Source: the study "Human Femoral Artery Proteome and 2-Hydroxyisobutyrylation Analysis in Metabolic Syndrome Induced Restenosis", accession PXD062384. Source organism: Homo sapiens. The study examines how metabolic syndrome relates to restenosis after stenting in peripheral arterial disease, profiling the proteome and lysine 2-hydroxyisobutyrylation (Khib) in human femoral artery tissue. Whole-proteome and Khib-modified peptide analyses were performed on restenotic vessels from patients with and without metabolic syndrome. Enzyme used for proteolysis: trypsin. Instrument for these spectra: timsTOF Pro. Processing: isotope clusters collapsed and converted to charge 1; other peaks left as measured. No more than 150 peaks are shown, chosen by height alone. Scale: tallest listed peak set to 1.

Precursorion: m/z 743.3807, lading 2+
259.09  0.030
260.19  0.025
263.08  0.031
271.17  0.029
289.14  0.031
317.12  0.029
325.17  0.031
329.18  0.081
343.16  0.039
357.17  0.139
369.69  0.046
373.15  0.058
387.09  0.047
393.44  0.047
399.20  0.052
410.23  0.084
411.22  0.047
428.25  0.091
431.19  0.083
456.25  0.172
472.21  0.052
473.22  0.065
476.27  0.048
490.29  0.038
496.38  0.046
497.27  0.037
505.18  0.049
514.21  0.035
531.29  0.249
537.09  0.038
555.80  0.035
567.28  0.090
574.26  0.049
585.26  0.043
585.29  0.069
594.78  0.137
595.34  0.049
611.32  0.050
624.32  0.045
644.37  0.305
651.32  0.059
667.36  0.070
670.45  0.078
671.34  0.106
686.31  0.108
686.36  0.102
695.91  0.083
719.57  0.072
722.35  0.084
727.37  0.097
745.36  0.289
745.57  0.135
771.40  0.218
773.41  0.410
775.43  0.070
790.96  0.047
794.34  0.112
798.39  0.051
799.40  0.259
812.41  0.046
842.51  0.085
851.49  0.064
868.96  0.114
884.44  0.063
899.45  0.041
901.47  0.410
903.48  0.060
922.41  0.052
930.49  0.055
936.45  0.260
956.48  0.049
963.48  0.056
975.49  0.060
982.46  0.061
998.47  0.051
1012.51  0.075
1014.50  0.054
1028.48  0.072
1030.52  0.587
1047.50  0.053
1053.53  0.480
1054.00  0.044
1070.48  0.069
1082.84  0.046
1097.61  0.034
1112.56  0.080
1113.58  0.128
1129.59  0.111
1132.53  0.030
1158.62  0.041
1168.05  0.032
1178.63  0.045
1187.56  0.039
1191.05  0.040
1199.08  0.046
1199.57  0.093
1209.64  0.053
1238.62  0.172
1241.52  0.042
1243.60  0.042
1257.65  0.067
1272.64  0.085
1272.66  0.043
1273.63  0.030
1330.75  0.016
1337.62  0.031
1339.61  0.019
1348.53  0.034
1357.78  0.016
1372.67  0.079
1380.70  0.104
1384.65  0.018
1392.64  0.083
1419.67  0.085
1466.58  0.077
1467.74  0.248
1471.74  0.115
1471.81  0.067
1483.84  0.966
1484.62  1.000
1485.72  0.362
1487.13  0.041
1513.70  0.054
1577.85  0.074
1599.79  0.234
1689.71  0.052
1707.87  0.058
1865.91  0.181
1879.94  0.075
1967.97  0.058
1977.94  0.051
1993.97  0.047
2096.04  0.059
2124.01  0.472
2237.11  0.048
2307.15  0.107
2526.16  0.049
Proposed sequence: LDQVEQELNELR (99%)
Elemental formula: C62H104N18O24
Bond coverage: 8 of 11
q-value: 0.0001
Source protein: Structural maintenance of chromosomes protein 3 (SMC3, Q9UQE7)
Protein positions: 840-851
Protein's organism: Homo sapiens
Neutral mass: 1484.747 Da
Order not fixed by the main ion series: N9-R12
Fragment annotation: 531.29 is y4, 644.37 is y5, 773.41 is y6, 901.47 is y7, 1030.52 is y8, 1129.59 is y9, 1257.65 is y10, 1372.67 is y11, 357.17 is b3, 456.25 is b4, 585.29 is b5, 271.17 is y2-NH3, 884.44 is y7-NH3, 1012.51 is y8-H2O, 1112.56 is y9-NH3, 567.28 is b5-H2O, 329.18 is a3, 343.16 is int(DQV)